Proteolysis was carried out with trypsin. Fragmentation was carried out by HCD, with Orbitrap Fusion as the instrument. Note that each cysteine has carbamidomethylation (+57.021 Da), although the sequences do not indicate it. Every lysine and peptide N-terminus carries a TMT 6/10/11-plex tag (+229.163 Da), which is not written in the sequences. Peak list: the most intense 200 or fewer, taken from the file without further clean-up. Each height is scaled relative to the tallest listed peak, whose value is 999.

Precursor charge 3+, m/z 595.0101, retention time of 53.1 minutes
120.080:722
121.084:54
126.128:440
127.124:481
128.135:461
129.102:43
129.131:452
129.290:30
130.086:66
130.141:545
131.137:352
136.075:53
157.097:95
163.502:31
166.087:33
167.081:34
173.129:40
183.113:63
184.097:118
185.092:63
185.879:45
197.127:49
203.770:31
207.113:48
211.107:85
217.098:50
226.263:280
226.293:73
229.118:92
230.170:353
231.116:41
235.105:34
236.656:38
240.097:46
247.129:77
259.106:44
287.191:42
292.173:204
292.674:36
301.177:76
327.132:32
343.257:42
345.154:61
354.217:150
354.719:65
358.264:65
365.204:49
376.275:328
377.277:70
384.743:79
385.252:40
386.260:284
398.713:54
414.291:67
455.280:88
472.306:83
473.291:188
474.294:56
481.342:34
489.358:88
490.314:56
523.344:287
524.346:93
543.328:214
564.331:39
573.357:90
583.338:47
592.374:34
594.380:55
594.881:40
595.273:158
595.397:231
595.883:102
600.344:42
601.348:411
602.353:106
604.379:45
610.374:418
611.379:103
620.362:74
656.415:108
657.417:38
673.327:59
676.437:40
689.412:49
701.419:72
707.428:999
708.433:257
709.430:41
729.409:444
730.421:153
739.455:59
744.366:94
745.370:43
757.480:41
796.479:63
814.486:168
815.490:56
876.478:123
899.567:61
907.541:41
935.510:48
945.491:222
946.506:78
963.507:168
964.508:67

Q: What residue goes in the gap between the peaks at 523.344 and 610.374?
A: Taking the difference yields 87.030, in agreement with serine (S), residue mass 87.032.

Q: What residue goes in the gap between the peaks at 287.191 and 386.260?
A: With a residue mass of 99.068, valine (V) matches the gap of 99.069.

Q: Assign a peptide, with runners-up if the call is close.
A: GVSQQFSLPSFK
Probability: 99%

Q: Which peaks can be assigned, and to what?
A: [(707.428, "y4"), (120.080, "Imm-F"), (130.141, "tag reporter"), (127.124, "tag reporter"), (128.135, "tag reporter"), (129.131, "tag reporter"), (729.409, "b5"), (126.128, "tag reporter"), (610.374, "y3"), (601.348, "b4"), (230.170, "cleaved tag"), (131.137, "tag reporter"), (376.275, "y1"), (523.344, "y2"), (386.260, "b2"), (708.433, "y4 iso1"), (945.491, "b7-18"), (473.291, "b3"), (963.507, "b7"), (354.217, "y4^2"), (876.478, "b6"), (602.353, "b4 iso1"), (611.379, "y3 iso1"), (157.097, "internal PS-28"), (524.346, "y2 iso1"), (573.357, "a4"), (455.280, "b3-18"), (377.277, "y1 iso1"), (964.508, "b7 iso1"), (358.264, "a2"), (354.719, "y4^2 iso1"), (185.092, "internal PS"), (474.294, "b3 iso1"), (121.084, "Imm-F iso1"), (217.098, "internal FS-18"), (689.412, "y4-18"), (207.113, "internal FS-28"), (935.510, "a7"), (583.338, "b4-18"), (287.191, "b1"), (709.430, "y4 iso2"), (907.541, "y6"), (235.105, "internal FS"), (167.081, "internal PS-18")]

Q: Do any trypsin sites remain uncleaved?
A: The peptide contains none.